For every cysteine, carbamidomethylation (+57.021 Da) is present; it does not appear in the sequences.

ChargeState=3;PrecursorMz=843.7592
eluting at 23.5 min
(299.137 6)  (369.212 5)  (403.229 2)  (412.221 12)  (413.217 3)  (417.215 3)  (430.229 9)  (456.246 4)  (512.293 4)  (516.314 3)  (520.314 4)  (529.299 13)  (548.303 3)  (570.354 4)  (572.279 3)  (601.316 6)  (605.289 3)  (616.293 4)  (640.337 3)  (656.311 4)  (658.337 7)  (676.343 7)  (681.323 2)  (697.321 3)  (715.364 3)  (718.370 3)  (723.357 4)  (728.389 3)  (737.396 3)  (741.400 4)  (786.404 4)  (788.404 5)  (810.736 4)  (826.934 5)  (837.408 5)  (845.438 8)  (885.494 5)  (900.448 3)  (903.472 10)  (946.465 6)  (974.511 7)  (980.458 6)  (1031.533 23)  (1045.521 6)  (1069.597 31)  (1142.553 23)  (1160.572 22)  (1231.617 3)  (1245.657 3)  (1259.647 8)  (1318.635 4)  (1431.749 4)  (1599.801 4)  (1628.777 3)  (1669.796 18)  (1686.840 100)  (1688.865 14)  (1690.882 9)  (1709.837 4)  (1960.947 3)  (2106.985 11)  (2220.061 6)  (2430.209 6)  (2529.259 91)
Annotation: 570.354 b5 | 601.316 y5 | 640.337 y12-H2O^2+ | 810.736 y22^3+ | 885.494 y8 | 980.458 y18^2+ | 1069.597 y10 | 1628.777 y15 | 2106.985 y19 | 2220.061 y20 | 2430.209 y22 | 2529.259 prec
Best candidate: VPLLFSDEEDSEVPSGVKPEDLK
Certainty: fairly confident
PTMs: none
Calculated mass: 2528.2534 Da
Error: +0.9 ppm
Bond coverage: 8 of 22
From protein: WASH complex subunit 2 (Washc2, Q6PGL7)
Protein positions: 718-740
Organism: Mus musculus
Measured neutral mass: 2528.256 Da

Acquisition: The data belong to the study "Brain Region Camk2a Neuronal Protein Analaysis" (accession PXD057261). Species sampled: Mus musculus. Sample details: extract: BONCAT-labelled protein enrichment (DBCO beads). Cleavage enzyme: trypsin. Instrument = timsTOF Pro.